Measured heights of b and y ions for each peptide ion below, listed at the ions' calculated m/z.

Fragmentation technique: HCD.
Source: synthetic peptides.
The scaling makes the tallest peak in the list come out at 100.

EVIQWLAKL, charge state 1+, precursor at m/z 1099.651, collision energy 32
229.118,41.0 <b2> / 260.197,23.0 <y2> / 331.234,19.0 <y3> / 342.202,38.0 <b3> / 444.318,27.0 <y4> / 470.261,83.0 <b4> / 630.397,44.0 <y5> / 656.340,100.0 <b5>
758.456,16.0 <y6> / 769.424,45.0 <b6> / 840.461,26.0 <b7> / 871.540,10.0 <y7>

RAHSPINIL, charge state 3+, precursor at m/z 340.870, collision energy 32
132.102,55.0 <y1> / 183.106,9.0 <b3(2+)> / 226.622,28.0 <b4(2+)> / 228.146,7.0 <b2> / 245.186,2.0 <y2> / 275.148,45.0 <b5(2+)> / 331.690,22.0 <b6(2+)> / 365.204,31.0 <b3>
388.712,26.0 <b7(2+)> / 445.254,2.0 <b8(2+)> / 452.236,100.0 <b4> / 549.289,3.0 <b5> / 662.373,24.0 <b6> / 776.416,39.0 <b7>

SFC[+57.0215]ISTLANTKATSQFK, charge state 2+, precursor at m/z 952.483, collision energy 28
147.113,14.4 <y1> / 235.108,7.2 <b2> / 294.181,22.7 <y2> / 395.138,85.5 <b3> / 508.222,26.8 <b4> / 509.272,18.6 <y4> / 595.254,6.2 <b5> / 610.320,16.5 <y5>
655.359,14.4 <y12(2+)> / 681.357,34.0 <y6> / 698.875,28.9 <y13(2+)> / 755.417,16.5 <y14(2+)> / 809.452,16.5 <y7> / 835.433,72.2 <y15(2+)> / 910.499,19.6 <y8> / 1024.542,52.6 <y9>
1095.579,100.0 <y10> / 1208.663,32.0 <y11> / 1294.646,7.2 <b12> / 1309.711,41.2 <y12> / 1395.694,5.2 <b13> / 1396.743,74.2 <y13> / 1509.827,16.5 <y14>

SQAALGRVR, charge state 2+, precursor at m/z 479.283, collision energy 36
175.119,77.0 <y1> / 216.098,100.0 <b2> / 274.187,6.0 <y2> / 287.135,44.0 <b3> / 336.219,6.0 <y6(2+)> / 358.172,9.0 <b4> / 371.738,17.0 <y7(2+)> / 435.767,18.0 <y8(2+)>
487.310,26.0 <y4> / 600.394,15.0 <y5> / 671.431,27.0 <y6> / 684.379,19.0 <b7> / 742.468,47.0 <y7> / 783.447,5.0 <b8>

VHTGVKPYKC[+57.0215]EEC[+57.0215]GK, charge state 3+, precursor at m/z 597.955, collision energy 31
147.113,4.0 <y1> / 204.134,7.0 <y2> / 237.135,73.0 <b2> / 338.182,9.0 <b3> / 364.165,10.0 <y3> / 395.204,2.0 <b4> / 455.691,3.0 <y7(2+)> / 493.208,5.0 <y4>
494.272,2.0 <b5> / 585.750,11.0 <y9(2+)> / 622.250,5.0 <y5> / 649.797,13.0 <y10(2+)> / 699.331,3.0 <y11(2+)> / 727.842,22.0 <y12(2+)> / 778.366,100.0 <y13(2+)> / 782.281,14.0 <y6>
823.377,2.0 <b14(2+)> / 846.895,4.0 <y14(2+)> / 910.376,5.0 <y7> / 1073.439,3.0 <y8> / 1170.492,25.0 <y9> / 1298.587,1.0 <y10>

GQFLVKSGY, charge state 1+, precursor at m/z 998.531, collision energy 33
182.081,2.0 <y1> / 186.087,39.0 <b2> / 326.135,3.0 <y3> / 333.156,100.0 <b3> / 446.240,39.0 <b4> / 454.230,50.0 <y4> / 545.308,16.0 <b5> / 553.298,14.0 <y5>
666.382,4.0 <y6> / 760.435,16.0 <b7> / 813.451,3.0 <y7> / 817.457,4.0 <b8>

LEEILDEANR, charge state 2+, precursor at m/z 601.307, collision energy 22
175.119,4.0 <y1> / 243.134,100.0 <b2> / 289.162,9.0 <y2> / 359.180,4.0 <y6(2+)> / 360.199,14.0 <y3> / 372.177,78.0 <b3> / 415.722,2.0 <y7(2+)> / 480.243,14.0 <y8(2+)>
485.261,48.0 <b4> / 489.242,20.0 <y4> / 544.765,6.0 <y9(2+)> / 598.345,20.0 <b5> / 604.269,83.0 <y5> / 713.372,5.0 <b6> / 717.353,96.0 <y6> / 830.437,38.0 <y7>
842.414,3.0 <b7> / 913.451,2.0 <b8> / 959.479,70.0 <y8> / 1088.522,6.0 <y9>